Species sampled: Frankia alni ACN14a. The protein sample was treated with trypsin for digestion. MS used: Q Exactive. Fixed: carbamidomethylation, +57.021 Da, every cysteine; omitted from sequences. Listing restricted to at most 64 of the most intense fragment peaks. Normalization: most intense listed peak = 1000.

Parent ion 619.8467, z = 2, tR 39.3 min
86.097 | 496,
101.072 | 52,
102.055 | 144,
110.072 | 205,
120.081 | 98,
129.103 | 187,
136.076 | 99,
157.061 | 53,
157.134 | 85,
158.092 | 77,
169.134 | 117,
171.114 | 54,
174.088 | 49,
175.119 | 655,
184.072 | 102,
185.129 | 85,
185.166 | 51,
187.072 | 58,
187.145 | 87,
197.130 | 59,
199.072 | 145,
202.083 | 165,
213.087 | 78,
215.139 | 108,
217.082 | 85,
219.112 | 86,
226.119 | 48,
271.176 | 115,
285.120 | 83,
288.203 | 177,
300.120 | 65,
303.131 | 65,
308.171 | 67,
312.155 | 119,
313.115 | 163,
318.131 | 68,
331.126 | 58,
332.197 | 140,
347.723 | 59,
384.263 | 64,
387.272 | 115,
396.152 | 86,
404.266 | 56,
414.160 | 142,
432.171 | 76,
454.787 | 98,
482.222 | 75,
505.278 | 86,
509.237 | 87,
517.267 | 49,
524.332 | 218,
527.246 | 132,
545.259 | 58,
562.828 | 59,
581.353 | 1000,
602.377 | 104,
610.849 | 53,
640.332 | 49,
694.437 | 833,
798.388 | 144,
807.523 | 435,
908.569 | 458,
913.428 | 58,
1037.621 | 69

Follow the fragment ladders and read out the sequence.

A neutral mass of 1237.679 Da follows from the precursor at m/z 619.8467 with charge 2+.

In the y series, reading runs from the C-terminus and begins at water plus a proton (19.018):
y1 175.119: +156.101 = R
y2 288.203: +113.084 = L/I
y3 387.272: +99.069 = V
y4 524.332: +137.060 = H
y5 581.353: +57.021 = G
y6 694.437: +113.084 = L/I
y7 807.523: +113.086 = L/I
y8 908.569: +101.046 = T
y9 1037.621: +129.052 = E
The last y ion falls 201.07 short of MH+, which corresponds to maybe N + S; order not shown

Beginning at a proton (1.007), read the b ions from the N-terminus:
b(n) 202.083: +201.076 = maybe N + S; order not shown
b(n) 331.126: +129.043 = E
b(n) 432.171: +101.045 = T
b(n) 545.259: +113.088 = L/I

Partial sequence: <gap 201.076>ETLLGHVLR. L is written for L/I.

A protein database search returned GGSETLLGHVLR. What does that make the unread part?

GGS accounts for the 201.076 gap (calc. 201.075).
Calculated mass 1237.678 Da; observed 1237.679 Da.

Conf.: high, 99%
What each peak is: 86.097 -> immonium L/I, 102.055 -> immonium E, 110.072 -> immonium H, 158.092 -> y_1-NH3, 171.114 -> internal LG, 174.088 -> a_3, 175.119 -> y_1, 184.072 -> b_3-H2O, 187.145 -> internal TL-CO, 197.130 -> internal TL-H2O, 199.072 -> internal SE-H2O, 202.083 -> b_3, 215.139 -> internal TL, 217.082 -> internal SE, 271.176 -> y_2-NH3, 288.203 -> y_2, 300.120 -> internal SET-H2O, 303.131 -> a_4, 308.171 -> internal LGH, 313.115 -> b_4-H2O, 318.131 -> internal SET, 331.126 -> b_4, 347.723 -> y_6^2+, 387.272 -> y_3, 404.266 -> y_7^2+, 414.160 -> b_5-H2O, 432.171 -> b_5, 454.787 -> y_8^2+, 517.267 -> a_6, 524.332 -> y_4, 527.246 -> b_6-H2O, 545.259 -> b_6, 562.828 -> y_10^2+, 581.353 -> y_5, 610.849 -> parent-H2O^2+, 640.332 -> b_7-H2O, 694.437 -> y_6, 807.523 -> y_7, 908.569 -> y_8, 1037.621 -> y_9